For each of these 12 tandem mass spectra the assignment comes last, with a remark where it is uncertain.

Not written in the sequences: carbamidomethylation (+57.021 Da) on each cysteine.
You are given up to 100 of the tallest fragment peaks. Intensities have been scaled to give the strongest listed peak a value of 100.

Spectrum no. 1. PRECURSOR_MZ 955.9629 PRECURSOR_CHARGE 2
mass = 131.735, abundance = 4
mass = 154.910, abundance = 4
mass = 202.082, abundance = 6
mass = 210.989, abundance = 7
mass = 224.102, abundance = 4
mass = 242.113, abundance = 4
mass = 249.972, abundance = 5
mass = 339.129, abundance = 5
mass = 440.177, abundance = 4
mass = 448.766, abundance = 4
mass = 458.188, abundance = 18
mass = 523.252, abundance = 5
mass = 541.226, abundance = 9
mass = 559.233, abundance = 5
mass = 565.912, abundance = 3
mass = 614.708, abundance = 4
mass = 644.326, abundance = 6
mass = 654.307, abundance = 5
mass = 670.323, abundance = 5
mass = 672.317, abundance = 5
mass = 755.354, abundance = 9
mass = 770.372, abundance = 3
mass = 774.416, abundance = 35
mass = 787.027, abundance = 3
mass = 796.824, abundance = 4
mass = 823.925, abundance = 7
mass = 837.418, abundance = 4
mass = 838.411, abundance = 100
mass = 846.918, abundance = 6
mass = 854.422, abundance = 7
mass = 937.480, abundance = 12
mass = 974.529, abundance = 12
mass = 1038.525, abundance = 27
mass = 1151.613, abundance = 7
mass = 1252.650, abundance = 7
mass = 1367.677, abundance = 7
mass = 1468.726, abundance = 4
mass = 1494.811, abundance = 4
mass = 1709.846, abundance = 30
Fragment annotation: nothing assigned
Ranking: unidentified

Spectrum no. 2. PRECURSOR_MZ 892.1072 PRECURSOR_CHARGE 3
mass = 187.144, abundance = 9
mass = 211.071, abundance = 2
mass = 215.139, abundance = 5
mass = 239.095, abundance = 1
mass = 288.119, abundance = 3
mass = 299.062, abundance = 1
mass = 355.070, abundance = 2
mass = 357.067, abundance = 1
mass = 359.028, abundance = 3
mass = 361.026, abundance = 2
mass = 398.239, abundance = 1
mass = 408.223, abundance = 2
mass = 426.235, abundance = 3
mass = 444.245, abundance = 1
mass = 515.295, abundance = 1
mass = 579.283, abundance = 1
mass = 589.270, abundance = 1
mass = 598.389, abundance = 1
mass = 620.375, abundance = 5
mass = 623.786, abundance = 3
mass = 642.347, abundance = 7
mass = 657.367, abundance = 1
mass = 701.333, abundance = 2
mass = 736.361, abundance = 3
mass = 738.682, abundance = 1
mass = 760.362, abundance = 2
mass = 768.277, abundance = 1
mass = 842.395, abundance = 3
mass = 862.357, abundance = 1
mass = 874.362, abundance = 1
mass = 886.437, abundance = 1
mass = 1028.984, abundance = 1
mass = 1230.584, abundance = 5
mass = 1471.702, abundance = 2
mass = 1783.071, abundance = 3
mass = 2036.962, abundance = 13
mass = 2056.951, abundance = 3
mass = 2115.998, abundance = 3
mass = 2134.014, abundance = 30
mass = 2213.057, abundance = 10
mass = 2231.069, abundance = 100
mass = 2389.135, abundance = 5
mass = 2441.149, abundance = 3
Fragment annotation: 515.295 [y4] | 1471.702 [y12] | 736.361 [y12^2] | 842.395 [y14^2] | 2036.962 [y17] | 2134.014 [y18] | 2231.069 [y19] | 2389.135 [y21] | 1230.584 [y22^2] | 215.139 [b2] | 444.245 [b5] | 2115.998 [y18-18] | 2213.057 [y19-18] | 426.235 [b5-18] | 187.144 [a2] | 886.437 [prec-17^3]
Ranking:
- TLAGTPPPQQPDGEDIQREEKPDR | 0.90

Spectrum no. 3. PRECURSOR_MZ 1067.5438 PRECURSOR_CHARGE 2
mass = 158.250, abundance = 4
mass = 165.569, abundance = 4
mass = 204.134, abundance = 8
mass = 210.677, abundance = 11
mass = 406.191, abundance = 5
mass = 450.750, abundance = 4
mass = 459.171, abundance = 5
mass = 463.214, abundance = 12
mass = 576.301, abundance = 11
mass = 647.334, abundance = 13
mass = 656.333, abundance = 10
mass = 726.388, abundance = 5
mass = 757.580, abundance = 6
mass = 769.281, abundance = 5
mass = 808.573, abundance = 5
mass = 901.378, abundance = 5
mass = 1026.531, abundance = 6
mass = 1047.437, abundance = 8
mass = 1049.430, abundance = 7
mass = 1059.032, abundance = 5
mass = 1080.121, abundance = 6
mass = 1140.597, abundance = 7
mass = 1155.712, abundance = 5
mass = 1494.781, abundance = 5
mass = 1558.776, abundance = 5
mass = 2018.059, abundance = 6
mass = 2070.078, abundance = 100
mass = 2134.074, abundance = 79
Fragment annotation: 204.134 [y2] | 406.191 [y4] | 463.214 [y5] | 576.301 [y6] | 647.334 [y7] | 656.333 [b6] | 1140.597 [b11] | 1558.776 [b15] | 1494.781 [b15-64] | 1059.032 [prec-17^2] | 2134.074 [prec]
Ranking:
- LSSRPDSANLVTM[Oxidation]VALGSDGK | 0.90

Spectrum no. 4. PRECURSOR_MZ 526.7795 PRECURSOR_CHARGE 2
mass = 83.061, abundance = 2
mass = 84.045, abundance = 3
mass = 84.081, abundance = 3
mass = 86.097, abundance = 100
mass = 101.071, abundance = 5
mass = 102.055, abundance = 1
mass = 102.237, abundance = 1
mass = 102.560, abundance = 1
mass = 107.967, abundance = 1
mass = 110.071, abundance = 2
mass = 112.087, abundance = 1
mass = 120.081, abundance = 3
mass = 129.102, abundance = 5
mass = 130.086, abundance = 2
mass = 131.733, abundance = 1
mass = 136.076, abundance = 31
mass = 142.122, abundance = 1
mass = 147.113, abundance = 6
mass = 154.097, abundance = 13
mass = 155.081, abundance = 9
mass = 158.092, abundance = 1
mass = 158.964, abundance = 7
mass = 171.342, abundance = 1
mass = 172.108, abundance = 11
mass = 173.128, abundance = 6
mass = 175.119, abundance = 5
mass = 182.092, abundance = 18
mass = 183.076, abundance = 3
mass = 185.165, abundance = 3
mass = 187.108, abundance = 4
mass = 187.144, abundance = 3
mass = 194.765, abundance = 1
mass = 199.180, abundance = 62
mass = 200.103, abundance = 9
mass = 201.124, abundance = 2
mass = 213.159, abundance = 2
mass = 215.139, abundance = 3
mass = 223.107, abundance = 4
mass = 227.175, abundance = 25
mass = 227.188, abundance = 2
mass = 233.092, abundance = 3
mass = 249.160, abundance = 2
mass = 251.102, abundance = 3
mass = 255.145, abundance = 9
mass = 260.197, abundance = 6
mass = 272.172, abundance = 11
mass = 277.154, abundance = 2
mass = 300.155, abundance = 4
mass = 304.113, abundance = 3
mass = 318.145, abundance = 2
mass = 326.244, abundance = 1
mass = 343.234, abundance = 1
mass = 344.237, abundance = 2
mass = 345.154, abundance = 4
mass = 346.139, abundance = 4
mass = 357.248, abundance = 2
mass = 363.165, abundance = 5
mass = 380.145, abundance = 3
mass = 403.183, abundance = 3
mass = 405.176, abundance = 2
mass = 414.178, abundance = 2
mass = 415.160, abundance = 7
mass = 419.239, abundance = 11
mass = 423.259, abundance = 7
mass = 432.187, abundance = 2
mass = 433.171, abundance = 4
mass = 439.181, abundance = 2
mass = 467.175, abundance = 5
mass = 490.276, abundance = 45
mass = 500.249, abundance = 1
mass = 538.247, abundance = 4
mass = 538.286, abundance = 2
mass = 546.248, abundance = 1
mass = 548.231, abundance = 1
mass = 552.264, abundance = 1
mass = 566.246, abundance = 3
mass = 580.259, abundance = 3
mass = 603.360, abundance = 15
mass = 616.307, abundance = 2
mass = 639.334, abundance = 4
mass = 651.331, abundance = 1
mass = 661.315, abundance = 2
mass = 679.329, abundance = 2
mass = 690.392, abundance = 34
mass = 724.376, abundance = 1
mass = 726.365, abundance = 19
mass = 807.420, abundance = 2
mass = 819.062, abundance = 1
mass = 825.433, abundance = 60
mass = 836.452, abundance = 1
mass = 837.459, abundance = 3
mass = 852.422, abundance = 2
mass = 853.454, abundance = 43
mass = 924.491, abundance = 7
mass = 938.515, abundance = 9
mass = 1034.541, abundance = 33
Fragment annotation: 175.119 [y1] | 272.172 [y2] | 419.239 [y3] | 490.276 [y4] | 603.360 [y5] | 690.392 [y6] | 853.454 [y7] | 924.491 [y8] | 200.103 [b2] | 363.165 [b3] | 158.092 [y1-17] | 255.145 [y2-17] | 182.092 [b2-18] | 183.076 [b2-17] | 345.154 [b3-18] | 346.139 [b3-17] | 432.187 [b4-18] | 433.171 [b4-17] | 616.307 [b6-18] | 101.071 [a1] | 172.108 [a2] | 173.128 [int SI-28] | 201.124 [int SI] | 223.107 [int YS-28] | 233.092 [int YS-18] | 251.102 [int YS] | 84.045 [imm Q-17] | 86.097 [imm L/I] | 112.087 [imm R-17] | 120.081 [imm F] | 136.076 [imm Y]
Ranking:
- QAYSIAFPR | 0.99

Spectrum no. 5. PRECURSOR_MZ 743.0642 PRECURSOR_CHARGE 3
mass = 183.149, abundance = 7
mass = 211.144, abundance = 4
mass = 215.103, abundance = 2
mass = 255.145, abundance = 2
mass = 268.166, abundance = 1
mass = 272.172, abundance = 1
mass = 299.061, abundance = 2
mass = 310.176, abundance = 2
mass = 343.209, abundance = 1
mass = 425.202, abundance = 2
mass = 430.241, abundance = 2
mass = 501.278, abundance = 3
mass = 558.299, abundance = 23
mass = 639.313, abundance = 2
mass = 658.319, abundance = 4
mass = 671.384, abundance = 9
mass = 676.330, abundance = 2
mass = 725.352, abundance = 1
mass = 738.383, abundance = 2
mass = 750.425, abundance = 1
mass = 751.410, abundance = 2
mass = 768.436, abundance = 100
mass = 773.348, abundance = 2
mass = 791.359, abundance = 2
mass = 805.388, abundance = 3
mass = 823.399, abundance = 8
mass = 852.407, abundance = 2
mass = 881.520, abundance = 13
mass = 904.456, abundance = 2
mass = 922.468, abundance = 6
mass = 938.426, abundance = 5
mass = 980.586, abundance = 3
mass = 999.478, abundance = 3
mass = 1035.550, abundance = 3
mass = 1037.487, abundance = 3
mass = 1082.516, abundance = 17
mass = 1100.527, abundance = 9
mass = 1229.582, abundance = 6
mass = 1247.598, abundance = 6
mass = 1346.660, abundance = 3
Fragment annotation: 272.172 [y2] | 343.209 [y3] | 430.241 [y4] | 501.278 [y5] | 558.299 [y6] | 671.384 [y7] | 768.436 [y8] | 881.520 [y9] | 980.586 [y10] | 310.176 [b3] | 425.202 [b4] | 852.407 [b8] | 999.478 [b9] | 1100.527 [b10] | 1247.598 [b11] | 1346.660 [b12] | 255.145 [y2-17] | 750.425 [y8-18] | 751.410 [y8-17] | 1082.516 [b10-18] | 1229.582 [b11-18] | 183.149 [int LP-28] | 211.144 [int LP] | 215.103 [int VD] | 268.166 [int PIG] | 676.330 [int PSKDFT]
Ranking:
- [Gln->pyro-Glu]-QVVDPSKDFTFVLPIGASAPR | 0.99

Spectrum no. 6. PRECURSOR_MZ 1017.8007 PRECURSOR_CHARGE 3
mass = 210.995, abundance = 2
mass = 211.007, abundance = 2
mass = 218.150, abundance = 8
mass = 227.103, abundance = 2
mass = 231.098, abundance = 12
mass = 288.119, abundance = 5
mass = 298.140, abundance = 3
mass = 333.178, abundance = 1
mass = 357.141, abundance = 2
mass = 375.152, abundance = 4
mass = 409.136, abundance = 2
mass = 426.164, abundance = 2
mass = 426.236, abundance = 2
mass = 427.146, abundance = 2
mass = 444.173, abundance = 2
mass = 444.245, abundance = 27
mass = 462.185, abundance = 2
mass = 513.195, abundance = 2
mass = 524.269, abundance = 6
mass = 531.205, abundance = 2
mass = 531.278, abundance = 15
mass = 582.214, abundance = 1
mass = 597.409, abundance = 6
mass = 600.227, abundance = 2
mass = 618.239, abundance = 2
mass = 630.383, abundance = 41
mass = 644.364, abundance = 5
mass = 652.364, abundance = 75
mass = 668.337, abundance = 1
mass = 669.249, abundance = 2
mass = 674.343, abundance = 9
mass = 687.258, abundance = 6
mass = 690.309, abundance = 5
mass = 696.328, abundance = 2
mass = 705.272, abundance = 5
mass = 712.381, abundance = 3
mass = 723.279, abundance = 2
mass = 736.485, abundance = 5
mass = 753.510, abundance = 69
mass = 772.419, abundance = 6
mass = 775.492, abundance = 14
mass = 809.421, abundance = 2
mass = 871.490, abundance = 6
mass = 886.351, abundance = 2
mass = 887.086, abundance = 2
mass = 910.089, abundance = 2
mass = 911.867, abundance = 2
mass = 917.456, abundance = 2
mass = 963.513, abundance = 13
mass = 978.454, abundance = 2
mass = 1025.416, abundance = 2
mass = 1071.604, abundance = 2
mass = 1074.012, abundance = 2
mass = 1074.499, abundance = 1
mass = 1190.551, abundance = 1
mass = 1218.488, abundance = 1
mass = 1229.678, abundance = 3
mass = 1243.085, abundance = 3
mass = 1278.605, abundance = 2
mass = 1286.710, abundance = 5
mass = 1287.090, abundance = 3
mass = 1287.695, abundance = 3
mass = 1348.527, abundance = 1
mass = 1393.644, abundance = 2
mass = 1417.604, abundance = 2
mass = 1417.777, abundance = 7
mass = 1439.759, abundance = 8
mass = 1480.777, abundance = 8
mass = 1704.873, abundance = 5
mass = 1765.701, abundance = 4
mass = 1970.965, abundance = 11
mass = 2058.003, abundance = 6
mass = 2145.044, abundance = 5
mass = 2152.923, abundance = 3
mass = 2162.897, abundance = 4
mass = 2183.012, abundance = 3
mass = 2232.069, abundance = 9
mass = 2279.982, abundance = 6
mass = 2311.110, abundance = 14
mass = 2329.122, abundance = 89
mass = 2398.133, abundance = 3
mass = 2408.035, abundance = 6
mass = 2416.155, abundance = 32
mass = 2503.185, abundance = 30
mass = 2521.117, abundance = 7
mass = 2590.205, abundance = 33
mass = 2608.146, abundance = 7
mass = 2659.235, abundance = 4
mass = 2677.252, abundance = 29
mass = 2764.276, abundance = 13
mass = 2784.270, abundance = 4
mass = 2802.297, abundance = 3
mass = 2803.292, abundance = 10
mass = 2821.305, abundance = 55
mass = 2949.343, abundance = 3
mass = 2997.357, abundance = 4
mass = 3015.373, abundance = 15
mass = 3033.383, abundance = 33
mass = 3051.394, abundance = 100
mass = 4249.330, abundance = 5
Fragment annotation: 218.150 [y2] | 444.245 [y4] | 531.278 [y5] | 644.364 [y6] | 772.419 [y7] | 871.490 [y8] | 1071.604 [y10] | 1229.678 [y12] | 712.381 [y14^2] | 1480.777 [y15] | 809.421 [y16^2] | 1704.873 [y17] | 917.456 [y18^2] | 1970.965 [y19] | 2058.003 [y20] | 2145.044 [y21] | 2232.069 [y22] | 2329.122 [y23] | 2416.155 [y24] | 2503.185 [y25] | 2590.205 [y26] | 2677.252 [y27] | 2764.276 [y28] | 2821.305 [y29] | 231.098 [b2] | 288.119 [b3] | 375.152 [b4] | 462.185 [b5] | 723.279 [b8] | 1218.488 [b13] | 1765.701 [b18] | 911.867 [b19^2] | 2279.982 [b24] | 2408.035 [b25] | 2521.117 [b26] | 2608.146 [b27] | 426.236 [y4-18] | 2311.110 [y23-18] | 2398.133 [y24-18] | 1243.085 [y25-18^2] | 1287.090 [y26-17^2] | 2659.235 [y27-18] | 2803.292 [y29-18] | 357.141 [b4-18] | 444.173 [b5-18] | 531.205 [b6-18] | 618.239 [b7-18] | 705.272 [b8-18] | 1025.416 [b22-18^2] | 2162.897 [b23-18] | 3051.394 [prec] | 227.103 [int PE] | 298.140 [int PEA]
Ranking:
- TEGSSSSSPSSSHESHGHGGTSIVQLSPEAK | 0.99

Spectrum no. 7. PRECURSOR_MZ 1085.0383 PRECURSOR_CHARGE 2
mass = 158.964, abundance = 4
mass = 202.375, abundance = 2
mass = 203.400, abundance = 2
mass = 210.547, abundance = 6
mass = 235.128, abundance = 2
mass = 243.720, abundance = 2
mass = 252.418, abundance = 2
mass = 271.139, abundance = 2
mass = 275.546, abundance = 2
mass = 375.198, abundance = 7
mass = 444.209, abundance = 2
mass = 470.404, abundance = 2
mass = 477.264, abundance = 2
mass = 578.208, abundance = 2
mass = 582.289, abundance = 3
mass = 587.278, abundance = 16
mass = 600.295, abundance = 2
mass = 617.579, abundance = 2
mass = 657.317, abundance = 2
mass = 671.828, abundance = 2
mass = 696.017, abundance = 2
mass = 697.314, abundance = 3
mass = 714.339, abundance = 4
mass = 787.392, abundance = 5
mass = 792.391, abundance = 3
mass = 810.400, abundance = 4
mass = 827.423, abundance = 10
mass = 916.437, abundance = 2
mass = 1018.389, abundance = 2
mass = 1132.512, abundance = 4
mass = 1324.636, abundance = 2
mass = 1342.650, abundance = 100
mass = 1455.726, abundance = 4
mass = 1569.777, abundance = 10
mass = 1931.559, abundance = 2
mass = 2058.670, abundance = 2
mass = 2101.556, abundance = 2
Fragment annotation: 375.198 [y3] | 587.278 [y5] | 787.392 [y7] | 916.437 [y8] | 1132.512 [y10] | 1342.650 [y12] | 671.828 [y12^2] | 1455.726 [y13] | 1569.777 [y14] | 444.209 [b5] | 600.295 [b7] | 714.339 [b8] | 827.423 [b9] | 1324.636 [y12-18] | 582.289 [b7-18] | 697.314 [b8-17] | 810.400 [b9-17] | 271.139 [int GVN]
Ranking:
- GIADSGVNIPISEESLPDAER | 0.90

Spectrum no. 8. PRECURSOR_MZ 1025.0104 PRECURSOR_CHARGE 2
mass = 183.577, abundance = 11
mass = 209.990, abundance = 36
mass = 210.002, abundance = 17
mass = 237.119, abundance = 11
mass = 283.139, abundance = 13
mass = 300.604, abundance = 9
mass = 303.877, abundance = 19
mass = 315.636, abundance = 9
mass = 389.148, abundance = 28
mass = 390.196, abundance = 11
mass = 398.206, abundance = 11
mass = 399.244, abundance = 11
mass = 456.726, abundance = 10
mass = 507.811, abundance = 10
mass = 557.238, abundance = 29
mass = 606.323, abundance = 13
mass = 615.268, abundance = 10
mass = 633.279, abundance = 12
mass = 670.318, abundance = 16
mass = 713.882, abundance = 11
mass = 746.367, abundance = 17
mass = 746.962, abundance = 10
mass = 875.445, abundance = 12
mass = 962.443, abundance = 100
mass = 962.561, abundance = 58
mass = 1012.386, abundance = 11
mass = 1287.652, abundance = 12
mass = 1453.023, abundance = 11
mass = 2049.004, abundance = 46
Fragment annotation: 390.196 [y4] | 633.279 [y6] | 746.367 [y7] | 398.206 [b4] | 962.443 [b10] | 615.268 [y6-18] | 283.139 [b3-18] | 2049.004 [prec]
Ranking:
- DGKPASAATYELVIQDADGK | 0.90

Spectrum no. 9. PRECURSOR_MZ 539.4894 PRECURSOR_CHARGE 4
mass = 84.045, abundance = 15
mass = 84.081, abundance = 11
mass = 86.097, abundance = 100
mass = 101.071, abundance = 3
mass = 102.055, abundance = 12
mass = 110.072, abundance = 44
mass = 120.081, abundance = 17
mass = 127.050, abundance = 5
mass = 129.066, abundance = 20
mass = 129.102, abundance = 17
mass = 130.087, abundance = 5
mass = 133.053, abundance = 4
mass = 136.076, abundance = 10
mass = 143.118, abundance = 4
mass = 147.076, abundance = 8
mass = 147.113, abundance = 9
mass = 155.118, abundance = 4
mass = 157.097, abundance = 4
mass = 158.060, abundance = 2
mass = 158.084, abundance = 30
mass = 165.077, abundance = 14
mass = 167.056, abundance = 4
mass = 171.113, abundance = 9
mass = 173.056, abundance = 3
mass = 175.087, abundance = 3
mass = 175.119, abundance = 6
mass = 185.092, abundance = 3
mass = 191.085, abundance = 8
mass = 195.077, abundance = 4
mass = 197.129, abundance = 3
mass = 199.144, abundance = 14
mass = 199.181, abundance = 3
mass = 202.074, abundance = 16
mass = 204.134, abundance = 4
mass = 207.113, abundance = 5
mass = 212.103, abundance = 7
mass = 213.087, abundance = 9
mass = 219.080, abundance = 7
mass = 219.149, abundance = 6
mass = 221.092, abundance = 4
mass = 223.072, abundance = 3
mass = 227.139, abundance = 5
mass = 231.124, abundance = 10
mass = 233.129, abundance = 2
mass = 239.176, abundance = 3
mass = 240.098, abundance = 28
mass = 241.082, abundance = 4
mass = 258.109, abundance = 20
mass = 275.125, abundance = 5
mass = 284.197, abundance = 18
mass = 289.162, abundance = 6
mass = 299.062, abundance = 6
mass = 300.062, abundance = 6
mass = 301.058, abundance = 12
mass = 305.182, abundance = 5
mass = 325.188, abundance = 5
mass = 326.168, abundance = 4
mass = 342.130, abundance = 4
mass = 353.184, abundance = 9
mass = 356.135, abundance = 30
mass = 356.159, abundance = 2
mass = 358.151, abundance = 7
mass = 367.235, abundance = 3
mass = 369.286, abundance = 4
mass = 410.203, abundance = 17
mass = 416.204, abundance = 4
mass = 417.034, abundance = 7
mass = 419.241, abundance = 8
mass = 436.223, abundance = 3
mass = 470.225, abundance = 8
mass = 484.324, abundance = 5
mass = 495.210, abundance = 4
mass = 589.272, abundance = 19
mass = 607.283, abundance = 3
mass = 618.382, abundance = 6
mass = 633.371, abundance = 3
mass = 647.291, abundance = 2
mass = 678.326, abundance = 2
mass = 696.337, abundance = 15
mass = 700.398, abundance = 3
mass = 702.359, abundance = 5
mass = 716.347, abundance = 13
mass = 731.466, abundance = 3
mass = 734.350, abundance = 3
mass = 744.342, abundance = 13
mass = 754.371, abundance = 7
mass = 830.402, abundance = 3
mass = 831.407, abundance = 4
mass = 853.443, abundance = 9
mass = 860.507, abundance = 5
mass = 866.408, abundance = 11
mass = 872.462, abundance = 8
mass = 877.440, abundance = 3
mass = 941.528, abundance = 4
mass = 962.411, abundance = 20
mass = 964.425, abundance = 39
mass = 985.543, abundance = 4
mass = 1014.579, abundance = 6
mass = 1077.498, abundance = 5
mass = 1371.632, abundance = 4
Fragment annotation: 147.113 [y1] | 204.134 [y2] | 305.182 [y3] | 436.223 [y4] | 696.337 [y6] | 1371.632 [y11] | 157.097 [b2] | 130.087 [y1-17] | 678.326 [y6-18] | 129.102 [a2] | 84.045 [imm Q-17] | 84.081 [imm K-17] | 86.097 [imm L/I] | 101.071 [imm Q] | 110.072 [imm H] | 120.081 [imm F] | 136.076 [imm Y]
Ranking:
- VGDSFDYHCQLHPYMTGK | 0.90

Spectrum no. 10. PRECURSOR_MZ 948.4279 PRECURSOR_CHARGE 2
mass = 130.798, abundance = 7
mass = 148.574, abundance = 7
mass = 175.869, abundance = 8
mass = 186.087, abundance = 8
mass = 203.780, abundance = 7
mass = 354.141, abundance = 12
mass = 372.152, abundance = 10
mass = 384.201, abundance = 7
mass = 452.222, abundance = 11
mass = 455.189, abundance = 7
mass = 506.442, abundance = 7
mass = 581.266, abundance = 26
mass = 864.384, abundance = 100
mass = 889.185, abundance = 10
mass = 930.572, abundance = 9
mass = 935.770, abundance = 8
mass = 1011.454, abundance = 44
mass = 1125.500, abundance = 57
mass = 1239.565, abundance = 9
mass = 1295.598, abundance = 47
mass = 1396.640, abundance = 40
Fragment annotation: 452.222 [y3] | 581.266 [y4] | 864.384 [y7] | 1011.454 [y8] | 1125.500 [y9] | 1295.598 [y11] | 1396.640 [y12] | 186.087 [b3] | 372.152 [b5] | 354.141 [b5-18]
Ranking:
- GGAGEQTGLNFPADENYR | 0.99

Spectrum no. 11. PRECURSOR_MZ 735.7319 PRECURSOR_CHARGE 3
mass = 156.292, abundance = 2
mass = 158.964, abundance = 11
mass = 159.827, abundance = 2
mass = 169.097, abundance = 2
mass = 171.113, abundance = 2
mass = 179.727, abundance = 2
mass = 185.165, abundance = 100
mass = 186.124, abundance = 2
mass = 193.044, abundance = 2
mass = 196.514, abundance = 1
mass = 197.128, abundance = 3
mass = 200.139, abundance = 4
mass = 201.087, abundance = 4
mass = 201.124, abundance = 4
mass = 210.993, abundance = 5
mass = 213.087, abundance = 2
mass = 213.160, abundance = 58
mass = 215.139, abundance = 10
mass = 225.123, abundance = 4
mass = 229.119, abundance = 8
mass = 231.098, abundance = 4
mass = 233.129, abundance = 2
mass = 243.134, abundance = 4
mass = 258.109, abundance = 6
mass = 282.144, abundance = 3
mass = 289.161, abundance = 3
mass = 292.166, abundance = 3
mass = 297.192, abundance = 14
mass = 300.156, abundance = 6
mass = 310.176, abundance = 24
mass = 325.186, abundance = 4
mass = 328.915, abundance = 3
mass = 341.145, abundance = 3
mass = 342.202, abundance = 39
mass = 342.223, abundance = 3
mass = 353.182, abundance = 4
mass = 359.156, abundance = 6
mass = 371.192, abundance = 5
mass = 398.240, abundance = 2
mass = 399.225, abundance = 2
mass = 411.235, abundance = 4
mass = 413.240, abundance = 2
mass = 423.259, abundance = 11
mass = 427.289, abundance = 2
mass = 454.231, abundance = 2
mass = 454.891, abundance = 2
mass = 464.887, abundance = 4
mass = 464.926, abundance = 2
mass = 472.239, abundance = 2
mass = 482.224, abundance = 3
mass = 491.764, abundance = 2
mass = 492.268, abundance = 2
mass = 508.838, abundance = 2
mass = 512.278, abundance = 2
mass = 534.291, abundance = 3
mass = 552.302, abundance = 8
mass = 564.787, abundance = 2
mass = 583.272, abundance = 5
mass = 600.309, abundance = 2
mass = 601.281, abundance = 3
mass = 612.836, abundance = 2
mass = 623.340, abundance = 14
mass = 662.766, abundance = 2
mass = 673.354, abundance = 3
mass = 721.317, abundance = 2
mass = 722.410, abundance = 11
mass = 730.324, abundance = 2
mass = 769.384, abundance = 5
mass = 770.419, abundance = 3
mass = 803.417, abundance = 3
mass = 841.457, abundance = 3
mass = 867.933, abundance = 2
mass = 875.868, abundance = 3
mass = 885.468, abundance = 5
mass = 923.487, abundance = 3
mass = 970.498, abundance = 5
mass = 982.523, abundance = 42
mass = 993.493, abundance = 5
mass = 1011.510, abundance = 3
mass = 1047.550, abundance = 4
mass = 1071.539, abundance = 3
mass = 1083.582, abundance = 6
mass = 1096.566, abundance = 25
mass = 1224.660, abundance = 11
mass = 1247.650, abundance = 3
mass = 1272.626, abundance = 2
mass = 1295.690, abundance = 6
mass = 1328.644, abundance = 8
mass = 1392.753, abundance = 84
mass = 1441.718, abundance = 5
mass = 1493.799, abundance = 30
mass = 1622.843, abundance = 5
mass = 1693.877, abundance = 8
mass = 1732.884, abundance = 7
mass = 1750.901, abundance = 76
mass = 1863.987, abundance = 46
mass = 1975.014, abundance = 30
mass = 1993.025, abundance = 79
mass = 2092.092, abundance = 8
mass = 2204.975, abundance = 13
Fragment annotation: 310.176 [y2] | 423.259 [y3] | 552.302 [y4] | 623.340 [y5] | 722.410 [y6] | 885.468 [y7] | 982.523 [y8] | 491.764 [y8^2] | 1096.566 [y9] | 1224.660 [y10] | 612.836 [y10^2] | 1295.690 [y11] | 1392.753 [y12] | 1493.799 [y13] | 1622.843 [y14] | 1693.877 [y15] | 1750.901 [y16] | 1863.987 [y17] | 1993.025 [y18] | 2092.092 [y19] | 213.160 [b2] | 342.202 [b3] | 292.166 [y2-18] | 534.291 [y4-18] | 803.417 [y14-17^2] | 1732.884 [y16-18] | 923.487 [y17-18^2] | 1975.014 [y18-18] | 185.165 [a2] | 169.097 [int PA] | 171.113 [int LG] | 200.139 [int AK] | 201.087 [int AE] | 201.124 [int VE-28] | 213.087 [int ET-18] | 215.139 [int EL-28] | 225.123 [int EL-18] | 229.119 [int VE] | 231.098 [int ET] | 243.134 [int EL] | 258.109 [int GAE] | 282.144 [int ELG-18] | 297.192 [int PAK] | 300.156 [int ELG] | 359.156 [int GAET] | 371.192 [int ELGA] | 398.240 [int TPAK] | 399.225 [int VELG] | 411.235 [int PAKN] | 413.240 [int VAEL] | 673.354 [int PYVAEL] | 492.268 [y8^2+i]
Ranking:
- LVELGAETPAKNPYVAELYK | 0.99

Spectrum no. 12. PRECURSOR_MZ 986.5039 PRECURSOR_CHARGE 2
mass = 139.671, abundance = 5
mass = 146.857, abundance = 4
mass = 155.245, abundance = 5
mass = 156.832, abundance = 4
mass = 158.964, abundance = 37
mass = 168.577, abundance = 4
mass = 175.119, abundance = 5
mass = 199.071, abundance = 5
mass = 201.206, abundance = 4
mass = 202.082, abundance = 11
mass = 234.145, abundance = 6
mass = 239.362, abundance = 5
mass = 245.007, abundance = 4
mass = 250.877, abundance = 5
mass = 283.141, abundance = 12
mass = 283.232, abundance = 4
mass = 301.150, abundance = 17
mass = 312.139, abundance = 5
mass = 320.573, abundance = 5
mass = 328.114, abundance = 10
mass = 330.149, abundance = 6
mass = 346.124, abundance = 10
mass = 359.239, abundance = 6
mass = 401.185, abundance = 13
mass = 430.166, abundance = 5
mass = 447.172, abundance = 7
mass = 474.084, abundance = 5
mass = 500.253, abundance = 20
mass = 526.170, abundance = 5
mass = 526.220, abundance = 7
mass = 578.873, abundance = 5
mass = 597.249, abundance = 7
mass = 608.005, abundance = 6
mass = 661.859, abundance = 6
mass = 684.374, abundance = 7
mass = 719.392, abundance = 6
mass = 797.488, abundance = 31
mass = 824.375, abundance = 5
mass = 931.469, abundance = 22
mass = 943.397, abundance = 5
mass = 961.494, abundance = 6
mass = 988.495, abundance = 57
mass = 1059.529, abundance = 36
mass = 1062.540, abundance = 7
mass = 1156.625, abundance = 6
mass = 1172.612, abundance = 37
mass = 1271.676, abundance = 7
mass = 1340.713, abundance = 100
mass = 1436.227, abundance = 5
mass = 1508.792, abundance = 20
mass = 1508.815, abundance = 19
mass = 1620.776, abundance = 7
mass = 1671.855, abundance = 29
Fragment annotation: 234.145 [y2] | 719.392 [y7] | 931.469 [y9] | 988.495 [y10] | 1059.529 [y11] | 1172.612 [y12] | 1271.676 [y13] | 1671.855 [y17] | 202.082 [b2] | 301.150 [b3] | 283.141 [b3-18] | 312.139 [int PMT-18] | 330.149 [int PMT] | 401.185 [int PMTA] | 500.253 [int PMTAV]
Ranking:
- NSVPMTAVLAGPDGSEVLSK | 0.90

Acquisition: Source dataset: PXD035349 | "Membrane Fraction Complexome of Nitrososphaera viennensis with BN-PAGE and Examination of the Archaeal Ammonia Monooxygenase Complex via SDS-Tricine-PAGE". Sample origin: Nitrososphaera viennensis EN76. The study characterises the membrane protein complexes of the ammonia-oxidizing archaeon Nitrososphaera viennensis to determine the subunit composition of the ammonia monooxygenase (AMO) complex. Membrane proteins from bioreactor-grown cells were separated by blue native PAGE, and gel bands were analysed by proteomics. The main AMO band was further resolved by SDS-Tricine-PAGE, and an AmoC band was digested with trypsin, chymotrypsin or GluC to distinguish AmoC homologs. The digesting enzyme was trypsin. Instrument of acquisition: Q Exactive HF. Where isotope peaks gave a fragment's charge, it was converted to its singly charged m/z.